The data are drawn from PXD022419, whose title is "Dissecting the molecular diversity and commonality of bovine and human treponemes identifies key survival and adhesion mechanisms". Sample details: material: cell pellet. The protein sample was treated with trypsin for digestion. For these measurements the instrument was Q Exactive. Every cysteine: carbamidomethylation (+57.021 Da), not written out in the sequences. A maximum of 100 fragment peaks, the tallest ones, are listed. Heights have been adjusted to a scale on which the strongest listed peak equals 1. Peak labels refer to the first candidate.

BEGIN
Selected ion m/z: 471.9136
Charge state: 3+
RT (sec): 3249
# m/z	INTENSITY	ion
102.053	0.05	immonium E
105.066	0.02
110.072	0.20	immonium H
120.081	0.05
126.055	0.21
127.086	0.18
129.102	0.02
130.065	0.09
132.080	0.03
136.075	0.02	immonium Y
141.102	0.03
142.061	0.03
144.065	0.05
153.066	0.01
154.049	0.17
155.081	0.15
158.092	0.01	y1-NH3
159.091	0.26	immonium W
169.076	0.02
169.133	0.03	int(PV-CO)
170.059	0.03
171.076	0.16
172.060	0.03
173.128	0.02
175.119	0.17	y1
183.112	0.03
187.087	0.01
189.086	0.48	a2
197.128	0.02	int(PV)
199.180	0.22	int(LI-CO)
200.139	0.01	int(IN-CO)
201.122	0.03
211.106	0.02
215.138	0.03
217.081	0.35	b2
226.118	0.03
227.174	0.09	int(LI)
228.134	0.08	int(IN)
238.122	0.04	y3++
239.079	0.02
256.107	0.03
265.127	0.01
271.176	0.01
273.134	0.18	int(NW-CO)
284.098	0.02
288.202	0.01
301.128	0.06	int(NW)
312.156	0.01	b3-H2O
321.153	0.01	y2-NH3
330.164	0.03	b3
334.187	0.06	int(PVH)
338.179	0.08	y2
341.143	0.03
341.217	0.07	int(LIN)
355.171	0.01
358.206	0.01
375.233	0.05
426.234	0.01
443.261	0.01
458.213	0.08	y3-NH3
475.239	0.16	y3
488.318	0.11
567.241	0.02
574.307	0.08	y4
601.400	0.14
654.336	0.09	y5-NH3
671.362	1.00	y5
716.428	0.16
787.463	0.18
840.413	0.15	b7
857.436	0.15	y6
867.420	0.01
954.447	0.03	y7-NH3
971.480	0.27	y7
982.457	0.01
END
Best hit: SELINWPVHYR, 99%
Modified residues: none; Elemental formula: C66H96N18O17; Calculated mass: 1412.7201 Da; Precursor error: -0.8 ppm; Cleavages seen: 9 of 10; Neutral mass: 1412.719 Da
Further peaks fit a co-eluting peptide: GPADILSIR [z=2] - b2 155.081, b3 226.118, y2 288.202, b4 341.143, y3 375.233, y4 488.318, y5 601.400, y6 716.428, y7 787.463